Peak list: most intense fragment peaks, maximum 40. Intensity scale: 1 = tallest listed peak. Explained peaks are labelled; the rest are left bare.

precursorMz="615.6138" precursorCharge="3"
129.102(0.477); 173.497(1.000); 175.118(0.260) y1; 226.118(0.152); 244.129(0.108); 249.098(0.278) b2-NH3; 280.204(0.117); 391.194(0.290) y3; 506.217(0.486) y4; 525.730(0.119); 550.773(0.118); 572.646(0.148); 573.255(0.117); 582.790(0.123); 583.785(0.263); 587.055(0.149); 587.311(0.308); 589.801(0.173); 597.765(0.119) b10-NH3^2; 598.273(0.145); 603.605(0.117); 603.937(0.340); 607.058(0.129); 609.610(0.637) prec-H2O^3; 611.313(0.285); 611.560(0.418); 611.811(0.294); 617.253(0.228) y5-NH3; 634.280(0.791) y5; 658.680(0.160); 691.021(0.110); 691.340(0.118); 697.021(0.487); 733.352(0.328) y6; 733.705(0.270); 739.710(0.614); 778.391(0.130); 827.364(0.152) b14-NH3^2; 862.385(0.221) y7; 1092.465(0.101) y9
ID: QHEEKTTEEVQDTDR
Probability correct: 0.99
Other possibilities: none in contention
Elemental formula: C73H117N23O33; Calculated monoisotopic mass: 1843.8184 Da; Precursor error: +0.6 ppm; Cleavages seen: 7 of 14; From protein: Protein OS-9 (Os9, Q8K2C7); Location: 267-281; Protein's organism: Mus musculus; Measured neutral mass: 1843.820 Da

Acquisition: The biological material was derived from Mus musculus. Proteolysis: trypsin. Mass spectrometer Orbitrap Fusion Lumos, fragmentation HCD.